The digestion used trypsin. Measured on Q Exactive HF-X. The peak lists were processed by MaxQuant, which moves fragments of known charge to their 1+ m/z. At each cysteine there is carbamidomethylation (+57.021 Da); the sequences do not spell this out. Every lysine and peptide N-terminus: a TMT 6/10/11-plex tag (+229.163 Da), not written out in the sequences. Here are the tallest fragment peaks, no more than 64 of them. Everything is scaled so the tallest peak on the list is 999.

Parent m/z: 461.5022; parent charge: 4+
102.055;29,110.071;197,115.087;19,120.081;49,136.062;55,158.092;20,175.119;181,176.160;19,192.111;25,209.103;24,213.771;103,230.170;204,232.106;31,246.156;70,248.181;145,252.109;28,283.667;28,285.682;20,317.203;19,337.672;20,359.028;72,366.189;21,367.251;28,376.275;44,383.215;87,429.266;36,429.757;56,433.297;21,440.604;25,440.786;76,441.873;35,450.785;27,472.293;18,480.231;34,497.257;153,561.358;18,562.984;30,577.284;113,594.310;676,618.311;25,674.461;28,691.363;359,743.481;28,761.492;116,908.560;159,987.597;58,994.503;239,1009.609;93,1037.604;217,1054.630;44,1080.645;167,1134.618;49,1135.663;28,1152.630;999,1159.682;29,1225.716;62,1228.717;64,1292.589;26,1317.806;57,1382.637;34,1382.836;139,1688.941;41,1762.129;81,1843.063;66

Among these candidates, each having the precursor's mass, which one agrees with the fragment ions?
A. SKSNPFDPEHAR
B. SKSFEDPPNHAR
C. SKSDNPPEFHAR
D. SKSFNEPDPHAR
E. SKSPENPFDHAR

B, which is SKSFEDPPNHAR.

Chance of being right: 99%
Matched peaks: 102.055 (E immonium), 110.071 (H immonium), 120.081 (F immonium), 158.092 (y1-NH3), 175.119 (y1), 192.111 (y3^2), 209.103 (int. HA), 230.170 (intact tag), 246.156 (y2), 252.109 (int. NH), 317.203 (b1), 337.672 (y6-NH3^2), 366.189 (y3-NH3), 383.215 (y3), 480.231 (y4-NH3), 497.257 (y4), 577.284 (y5-NH3), 594.310 (y5), 674.461 (b2), 691.363 (y6), 743.481 (b3-H2O), 761.492 (b3), 908.560 (b4), 1009.609 (a5), 1037.604 (b5), 1134.618 (b6-H2O), 1152.630 (b6)